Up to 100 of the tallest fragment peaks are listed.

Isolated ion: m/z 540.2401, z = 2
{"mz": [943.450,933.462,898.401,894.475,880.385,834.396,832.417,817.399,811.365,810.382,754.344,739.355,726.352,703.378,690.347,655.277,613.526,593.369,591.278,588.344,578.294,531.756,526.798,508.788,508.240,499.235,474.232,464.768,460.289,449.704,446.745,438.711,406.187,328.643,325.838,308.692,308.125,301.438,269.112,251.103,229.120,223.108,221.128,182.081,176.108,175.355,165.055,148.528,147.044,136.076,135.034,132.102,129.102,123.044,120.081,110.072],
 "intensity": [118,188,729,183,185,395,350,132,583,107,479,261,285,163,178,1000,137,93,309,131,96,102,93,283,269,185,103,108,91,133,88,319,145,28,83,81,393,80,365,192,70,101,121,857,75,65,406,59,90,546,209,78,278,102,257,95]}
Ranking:
  KTDYM[+15.9949]VGSY - 99%
Elemental formula: C47H70N10O17S
Error: +1.4 ppm
Share of listed intensity explained: 56%
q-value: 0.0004
Protein's organism: Homo sapiens
Precursor neutral mass: 1078.466 Da
Order not fixed by the main ion series: K1-Y4
Fragment ions:
136.08,Y immonium
182.08,y1
251.10,y2-H2O
269.11,y2
308.13,y3-H2O
406.19,b7++
449.70,b8++
508.24,b4
591.28,b5-CH4SO
655.28,b5
690.35,b6-CH4SO
726.35,a6
754.34,b6
811.37,b7
834.40,b8-CH4SO
880.39,b8-H2O
898.40,b8

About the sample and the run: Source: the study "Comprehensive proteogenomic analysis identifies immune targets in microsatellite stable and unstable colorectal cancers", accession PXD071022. Sample species: Homo sapiens. Prep note: protease digestion skipped. These spectra were measured on Orbitrap Ascend.